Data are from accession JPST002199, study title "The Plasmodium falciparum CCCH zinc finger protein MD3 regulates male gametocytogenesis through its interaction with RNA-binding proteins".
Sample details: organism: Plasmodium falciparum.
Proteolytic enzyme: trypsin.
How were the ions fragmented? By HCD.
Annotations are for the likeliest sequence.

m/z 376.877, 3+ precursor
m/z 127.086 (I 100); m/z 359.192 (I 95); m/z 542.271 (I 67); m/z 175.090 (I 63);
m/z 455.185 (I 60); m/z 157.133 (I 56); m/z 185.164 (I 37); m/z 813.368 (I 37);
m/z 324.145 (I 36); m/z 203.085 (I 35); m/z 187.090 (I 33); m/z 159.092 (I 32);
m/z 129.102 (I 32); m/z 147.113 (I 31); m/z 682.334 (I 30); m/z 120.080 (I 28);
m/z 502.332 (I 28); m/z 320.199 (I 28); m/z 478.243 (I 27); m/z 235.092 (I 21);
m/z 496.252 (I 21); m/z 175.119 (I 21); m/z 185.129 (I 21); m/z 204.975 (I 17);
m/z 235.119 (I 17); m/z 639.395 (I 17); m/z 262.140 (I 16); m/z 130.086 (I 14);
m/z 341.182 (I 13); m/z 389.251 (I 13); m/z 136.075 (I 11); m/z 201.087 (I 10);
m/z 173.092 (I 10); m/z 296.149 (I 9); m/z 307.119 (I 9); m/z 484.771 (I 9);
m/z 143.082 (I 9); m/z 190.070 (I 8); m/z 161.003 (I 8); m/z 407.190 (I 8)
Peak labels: y1 at 175.119, y3 at 389.251, y4 at 502.332, y5 at 639.395, y5 2+ at 320.199, b2 at 143.082, y8-H2O 2+ at 484.771, imm(F) at 120.080
Proposed peptide: AAEAFHILTR [strong, 90%]
Modifications: none
Explained intensity: 13%
Backbone bonds with an ion: 5 of 9
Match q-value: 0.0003
Neutral mass: 1127.609 Da